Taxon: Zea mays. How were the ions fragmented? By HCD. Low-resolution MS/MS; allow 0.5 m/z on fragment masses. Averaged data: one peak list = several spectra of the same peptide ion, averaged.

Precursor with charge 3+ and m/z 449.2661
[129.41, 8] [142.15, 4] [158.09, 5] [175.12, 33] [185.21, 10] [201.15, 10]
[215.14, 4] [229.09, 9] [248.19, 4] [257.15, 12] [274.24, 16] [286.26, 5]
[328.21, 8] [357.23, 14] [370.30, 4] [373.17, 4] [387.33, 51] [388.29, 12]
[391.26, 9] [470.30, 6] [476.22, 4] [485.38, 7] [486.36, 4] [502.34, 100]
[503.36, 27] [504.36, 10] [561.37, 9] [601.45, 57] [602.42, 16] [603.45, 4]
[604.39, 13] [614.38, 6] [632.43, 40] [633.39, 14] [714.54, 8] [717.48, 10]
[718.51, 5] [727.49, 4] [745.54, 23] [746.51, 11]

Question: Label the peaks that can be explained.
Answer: 158.09 = y1-NH3 | 175.12 = y1 | 248.19 = a2 | 257.15 = y2-NH3 | 274.24 = y2 | 370.30 = y3-NH3 | 387.33 = y3 | 388.29 = y3 iso1 | 391.26 = b3 | 485.38 = y4-NH3 | 502.34 = y4 | 503.36 = y4 iso1 | 561.37 = b5 | 601.45 = y5 | 602.42 = y5 iso1 | 614.38 = b6-H2O | 632.43 = b6 | 633.39 = b6 iso1 | 714.54 = y6 | 727.49 = b7-H2O | 745.54 = b7 | 746.51 = b7 iso1

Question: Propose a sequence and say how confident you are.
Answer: KFDLGALVDLVR
ID confidence: high, 99%

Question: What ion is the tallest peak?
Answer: The ion y4 gives the peak at m/z 502.34; it corresponds to the last 4 residues (DLVR), charge 1+.

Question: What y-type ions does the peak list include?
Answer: y1, y2, y3, y4, y5 and y6.

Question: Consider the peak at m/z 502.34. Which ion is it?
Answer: m/z 502.34 corresponds to y4, i.e. the last 4 residues (DLVR), charge 1+.

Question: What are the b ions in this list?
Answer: b3, b5, b6 and b7.